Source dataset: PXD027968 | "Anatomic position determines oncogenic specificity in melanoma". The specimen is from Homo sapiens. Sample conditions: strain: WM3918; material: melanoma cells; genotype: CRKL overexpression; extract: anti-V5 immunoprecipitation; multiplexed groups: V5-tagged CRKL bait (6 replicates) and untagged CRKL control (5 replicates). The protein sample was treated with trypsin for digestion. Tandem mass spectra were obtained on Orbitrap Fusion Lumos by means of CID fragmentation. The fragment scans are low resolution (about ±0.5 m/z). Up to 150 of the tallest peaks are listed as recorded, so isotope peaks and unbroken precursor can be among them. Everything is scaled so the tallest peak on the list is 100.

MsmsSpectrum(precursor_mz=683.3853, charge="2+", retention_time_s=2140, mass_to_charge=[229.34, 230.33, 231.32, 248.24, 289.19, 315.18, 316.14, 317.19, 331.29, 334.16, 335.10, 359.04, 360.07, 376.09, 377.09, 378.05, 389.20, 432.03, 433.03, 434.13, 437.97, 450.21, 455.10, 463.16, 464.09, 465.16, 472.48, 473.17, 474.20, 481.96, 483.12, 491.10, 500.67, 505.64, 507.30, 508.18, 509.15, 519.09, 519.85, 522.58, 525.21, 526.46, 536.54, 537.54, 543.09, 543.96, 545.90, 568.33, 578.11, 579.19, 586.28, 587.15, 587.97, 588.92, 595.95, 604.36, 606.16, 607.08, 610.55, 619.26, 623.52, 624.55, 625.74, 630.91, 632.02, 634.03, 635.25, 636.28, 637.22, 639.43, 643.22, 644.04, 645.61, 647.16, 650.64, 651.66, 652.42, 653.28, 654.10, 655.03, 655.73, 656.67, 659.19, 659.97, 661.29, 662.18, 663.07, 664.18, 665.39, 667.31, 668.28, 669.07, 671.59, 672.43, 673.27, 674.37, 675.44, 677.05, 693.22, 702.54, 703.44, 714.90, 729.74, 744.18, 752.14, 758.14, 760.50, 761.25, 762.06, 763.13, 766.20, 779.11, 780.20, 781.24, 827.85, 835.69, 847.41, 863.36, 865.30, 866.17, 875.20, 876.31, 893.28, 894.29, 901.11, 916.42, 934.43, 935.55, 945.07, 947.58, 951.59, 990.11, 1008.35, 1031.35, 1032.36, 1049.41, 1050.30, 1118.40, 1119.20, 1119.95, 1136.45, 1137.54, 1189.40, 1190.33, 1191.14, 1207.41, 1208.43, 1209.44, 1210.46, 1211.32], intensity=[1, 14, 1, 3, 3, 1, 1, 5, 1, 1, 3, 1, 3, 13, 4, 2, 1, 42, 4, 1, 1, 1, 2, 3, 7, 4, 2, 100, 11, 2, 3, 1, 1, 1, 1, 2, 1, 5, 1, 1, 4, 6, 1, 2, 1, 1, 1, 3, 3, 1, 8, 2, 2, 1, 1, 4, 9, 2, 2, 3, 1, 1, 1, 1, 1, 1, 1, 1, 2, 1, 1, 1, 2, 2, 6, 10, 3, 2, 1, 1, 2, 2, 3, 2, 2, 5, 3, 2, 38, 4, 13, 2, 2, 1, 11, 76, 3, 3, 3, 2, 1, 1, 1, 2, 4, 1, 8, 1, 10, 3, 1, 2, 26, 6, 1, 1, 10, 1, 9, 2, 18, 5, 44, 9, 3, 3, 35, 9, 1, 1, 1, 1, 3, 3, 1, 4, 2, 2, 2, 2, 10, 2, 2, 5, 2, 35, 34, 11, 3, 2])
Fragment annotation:
b_1	317.19
y_1	376.09
y_1 isotope	377.09
b_2	432.03
b_2 isotope	433.03
y_2	473.17
y_2 isotope	474.20
b_3	519.09
y_8^2+	525.21
y_3-H2O	568.33
a_4	578.11
y_3	586.28
y_3 isotope	587.15
b_4	606.16
b_4 isotope	607.08
y_4	673.27
precursor-H2O^2+	674.37
b_5	693.22
b_6-H2O	762.06
b_6-H2O isotope	763.13
b_6	780.20
b_6 isotope	781.24
y_6	847.41
a_7	865.30
b_7-H2O	875.20
b_7-H2O isotope	876.31
b_7	893.28
b_7 isotope	894.29
y_7-H2O	916.42
y_7	934.43
y_7 isotope	935.55
y_8-H2O	1031.35
y_8	1049.41
y_8 isotope	1050.30
Assignment: [TMT6plex]-SDSSSSLPK[TMT6plex]
Probability correct: 99%
Modifications: a TMT 6/10/11-plex tag on the N-terminus and a TMT 6/10/11-plex tag on K9
Elemental formula: C52[13C]8H102N12[15N]2O21
Explained intensity: 57%
Measured neutral mass: 1364.756 Da
Order not shown by the fragments: none